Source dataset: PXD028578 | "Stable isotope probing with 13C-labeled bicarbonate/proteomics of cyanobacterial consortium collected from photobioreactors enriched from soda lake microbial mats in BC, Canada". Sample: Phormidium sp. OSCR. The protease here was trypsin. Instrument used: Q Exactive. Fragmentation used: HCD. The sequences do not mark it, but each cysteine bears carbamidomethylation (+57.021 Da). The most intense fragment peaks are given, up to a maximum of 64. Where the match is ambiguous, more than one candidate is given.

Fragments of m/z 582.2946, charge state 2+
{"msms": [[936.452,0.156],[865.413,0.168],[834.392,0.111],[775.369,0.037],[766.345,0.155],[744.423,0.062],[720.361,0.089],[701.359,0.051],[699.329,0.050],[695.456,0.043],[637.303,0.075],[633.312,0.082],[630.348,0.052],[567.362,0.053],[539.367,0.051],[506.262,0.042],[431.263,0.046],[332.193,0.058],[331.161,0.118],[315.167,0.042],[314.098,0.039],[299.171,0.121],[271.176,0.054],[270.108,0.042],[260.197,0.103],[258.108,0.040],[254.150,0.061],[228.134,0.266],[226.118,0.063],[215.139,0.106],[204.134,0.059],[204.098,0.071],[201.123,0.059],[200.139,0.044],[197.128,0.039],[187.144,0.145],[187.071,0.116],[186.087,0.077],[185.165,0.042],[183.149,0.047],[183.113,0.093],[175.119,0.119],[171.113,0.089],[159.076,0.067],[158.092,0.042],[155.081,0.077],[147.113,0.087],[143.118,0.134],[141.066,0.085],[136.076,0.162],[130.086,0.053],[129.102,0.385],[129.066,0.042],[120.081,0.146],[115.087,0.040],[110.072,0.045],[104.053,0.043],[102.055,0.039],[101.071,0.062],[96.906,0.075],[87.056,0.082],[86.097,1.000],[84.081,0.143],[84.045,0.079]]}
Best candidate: AGVAVEMMDLK
Confidence: 99%
Mods: none
Formula: C49H86N12O16S2
Theoretical neutral mass: 1162.5726 Da
Error: +1.7 ppm
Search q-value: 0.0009
Order taken from the database: A1-G2, M8-D9
Assigned peaks: 84.045 (imm E-H2O) | 84.081 (imm K-NH3) | 86.097 (imm L/I) | 101.071 (a2) | 102.055 (imm E) | 104.053 (imm M) | 129.066 (b2) | 129.102 (y1-H2O) | 130.086 (y1-NH3) | 147.113 (y1) | 200.139 (a3) | 228.134 (b3) | 260.197 (y2) | 271.176 (a4) | 299.171 (b4) | 506.262 (y4) | 637.303 (y5) | 766.345 (y6) | 865.413 (y7) | 936.452 (y8)